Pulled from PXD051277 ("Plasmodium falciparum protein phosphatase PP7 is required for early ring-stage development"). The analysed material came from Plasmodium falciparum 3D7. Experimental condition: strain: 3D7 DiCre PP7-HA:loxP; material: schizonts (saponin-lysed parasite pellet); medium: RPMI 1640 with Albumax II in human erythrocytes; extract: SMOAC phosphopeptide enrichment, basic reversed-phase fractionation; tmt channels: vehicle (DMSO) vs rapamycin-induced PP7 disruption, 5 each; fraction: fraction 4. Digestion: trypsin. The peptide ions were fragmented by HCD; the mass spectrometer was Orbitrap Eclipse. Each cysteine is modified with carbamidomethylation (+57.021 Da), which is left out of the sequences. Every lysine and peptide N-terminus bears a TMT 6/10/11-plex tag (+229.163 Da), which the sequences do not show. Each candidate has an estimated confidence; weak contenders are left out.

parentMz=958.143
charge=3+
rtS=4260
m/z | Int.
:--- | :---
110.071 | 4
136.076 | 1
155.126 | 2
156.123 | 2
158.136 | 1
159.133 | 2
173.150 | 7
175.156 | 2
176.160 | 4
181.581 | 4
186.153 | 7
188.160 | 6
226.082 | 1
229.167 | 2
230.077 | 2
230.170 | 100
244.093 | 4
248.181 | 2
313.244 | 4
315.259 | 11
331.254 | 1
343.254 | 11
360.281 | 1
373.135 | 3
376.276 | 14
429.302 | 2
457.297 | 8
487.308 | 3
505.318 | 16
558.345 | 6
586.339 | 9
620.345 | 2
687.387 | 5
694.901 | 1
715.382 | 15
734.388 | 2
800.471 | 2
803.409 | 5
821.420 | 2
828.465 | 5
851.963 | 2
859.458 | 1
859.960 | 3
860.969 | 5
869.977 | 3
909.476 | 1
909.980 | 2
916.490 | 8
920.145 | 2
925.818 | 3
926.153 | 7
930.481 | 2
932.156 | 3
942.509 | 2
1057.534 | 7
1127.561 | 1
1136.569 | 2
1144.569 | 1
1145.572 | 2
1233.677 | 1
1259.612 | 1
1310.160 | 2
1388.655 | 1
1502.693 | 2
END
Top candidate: LNEEINDSNENKLS(+79.97)NDEK 95%
Molecular formula: C108[13C]12H198N28[15N]3O47P; Theoretical neutral mass: 2871.4108 Da; Intensity explained: 69%; Bond coverage: 12 of 17; Measured neutral mass: 2871.407 Da; Order taken from the database: N9-S14
Annotated peaks: 230.170 [intact tag]; 315.259 [a1]; 343.254 [b1]; 373.135 [internal NEE]; 376.276 [y1]; 429.302 [a2]; 457.297 [b2]; 487.308 [y2-H2O]; 505.318 [y2]; 558.345 [a3]; 586.339 [b3]; 620.345 [y3]; 687.387 [a4]; 715.382 [b4]; 734.388 [y4]; 800.471 [a5]; 803.409 [y5-H3PO4]; 828.465 [b5]; 859.458 [y11-H3PO4++]; 859.960 [y11-H3PO4++ isotope]; 916.490 [y6-H3PO4]; 942.509 [b6]; 1057.534 [b7]; 1144.569 [b8]